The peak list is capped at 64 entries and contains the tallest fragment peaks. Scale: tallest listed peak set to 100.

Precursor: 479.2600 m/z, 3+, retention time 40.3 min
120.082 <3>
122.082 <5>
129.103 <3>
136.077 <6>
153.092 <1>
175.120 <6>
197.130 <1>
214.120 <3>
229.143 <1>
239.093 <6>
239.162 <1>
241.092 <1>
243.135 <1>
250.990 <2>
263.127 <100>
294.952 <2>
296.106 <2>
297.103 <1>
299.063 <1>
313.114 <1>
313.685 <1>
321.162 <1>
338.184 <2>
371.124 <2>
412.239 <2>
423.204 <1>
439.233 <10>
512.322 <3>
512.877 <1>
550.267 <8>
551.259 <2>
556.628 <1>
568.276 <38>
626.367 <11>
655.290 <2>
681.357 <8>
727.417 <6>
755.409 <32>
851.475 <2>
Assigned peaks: 175.120 y1 +R, 338.184 y2 +Y, 439.233 y3 +T, 568.276 y4 +E, 681.357 y5 +I, 626.367 b5, 313.685 b5 2+, 755.409 b6 +E, 550.267 y4-H2O, 851.475 b7-NH3, 727.417 a6, 243.135 int(LE), 512.322 int(RLEL), 136.077 imm(Y)
Peptide matches:
1. (carb)-ARLELEIETYR [99%]
Modifications: carbamylation on the N-terminus
Chemical formula: C62H102N18O21
Calculated mass: 1434.7467 Da
Protein's organism: Homo sapiens
Measured neutral mass: 1434.758 Da
Order taken from the database: A1-L5

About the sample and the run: Sample from Homo sapiens. Digested with trypsin. The peptide ions were fragmented by HCD.